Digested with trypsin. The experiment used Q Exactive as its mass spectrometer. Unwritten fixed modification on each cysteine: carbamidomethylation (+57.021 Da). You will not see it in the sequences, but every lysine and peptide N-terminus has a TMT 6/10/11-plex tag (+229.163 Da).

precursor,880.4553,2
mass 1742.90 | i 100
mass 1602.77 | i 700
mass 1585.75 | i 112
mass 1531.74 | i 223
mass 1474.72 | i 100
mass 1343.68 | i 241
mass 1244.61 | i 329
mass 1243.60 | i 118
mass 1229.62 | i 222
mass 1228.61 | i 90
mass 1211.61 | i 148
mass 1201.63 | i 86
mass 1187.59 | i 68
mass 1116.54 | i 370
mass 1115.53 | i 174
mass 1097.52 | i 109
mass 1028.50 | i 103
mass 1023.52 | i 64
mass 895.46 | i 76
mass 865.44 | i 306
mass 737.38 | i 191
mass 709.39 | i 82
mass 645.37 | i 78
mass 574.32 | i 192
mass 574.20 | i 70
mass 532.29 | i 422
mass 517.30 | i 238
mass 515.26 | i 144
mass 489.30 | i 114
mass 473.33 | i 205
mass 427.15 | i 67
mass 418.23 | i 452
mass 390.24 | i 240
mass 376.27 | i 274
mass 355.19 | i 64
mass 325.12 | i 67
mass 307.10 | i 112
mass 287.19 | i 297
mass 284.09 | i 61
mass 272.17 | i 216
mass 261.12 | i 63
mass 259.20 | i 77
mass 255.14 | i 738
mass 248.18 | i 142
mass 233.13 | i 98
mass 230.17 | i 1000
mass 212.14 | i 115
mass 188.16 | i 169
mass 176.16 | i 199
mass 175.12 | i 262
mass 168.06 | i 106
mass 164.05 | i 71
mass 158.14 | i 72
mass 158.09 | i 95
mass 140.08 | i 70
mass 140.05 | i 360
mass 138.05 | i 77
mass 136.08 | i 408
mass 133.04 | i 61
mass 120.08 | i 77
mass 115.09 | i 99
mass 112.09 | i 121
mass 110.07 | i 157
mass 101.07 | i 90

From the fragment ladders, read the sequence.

The precursor's neutral mass is 1758.896 Da, given m/z 880.4553 and charge 2+.

The y series is read from the C-terminus and starts from water plus a proton (19.018):
y1 175.12: +156.10 = R
y2 272.17: +97.05 = P
y4 532.29: +260.12 = possibly L/I + M(+15.99), or P + Y
y5 645.37: +113.08 = L/I
y7 895.46: +250.09 = possibly S + Y
y8 1023.52: +128.06 = Q
y10 1243.60: +220.08 = possibly G + Y
Difference between MH+ and the last y ion: 516.30 = possibly M + R, or T + W, after taking off the terminal +229.16

b series, N-terminal residue first, counted from a proton (1.007):
b1 287.19: +286.18 = G with the terminal +229.16
b2 418.23: +131.04 = M
b3 517.30: +99.07 = V
b4 574.32: +57.02 = G
b5 737.38: +163.06 = Y
b6 865.44: +128.06 = Q
b7 1028.50: +163.06 = Y
b8 1115.53: +87.03 = S
b9 1228.61: +113.08 = L/I

Together the steps give GMVGYQYSL[260.12]PR, with each open stretch written as its mass. Leu and Ile weigh the same, so both are written L.

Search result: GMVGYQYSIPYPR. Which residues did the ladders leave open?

Gap 260.12 -> PY (260.116)
Peptide mass: 1758.897 Da (calculated).

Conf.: 99%
Assigned peaks:
175.12: y1
272.17: y2
532.29: y4
645.37: y5
895.46: y7
1023.52: y8
1243.60: y10
287.19: b1
418.23: b2
517.30: b3
574.32: b4
737.38: b5
865.44: b6
1028.50: b7
1115.53: b8
1228.61: b9
158.09: y1-NH3
255.14: y2-NH3
515.26: y4-NH3
1097.52: b8-H2O
259.20: a1
390.24: a2
489.30: a3
709.39: a5
233.13: internal PY-CO
261.12: internal PY
101.07: imm. Q
112.09: imm. R-NH3
136.08: imm. Y
230.17: whole tag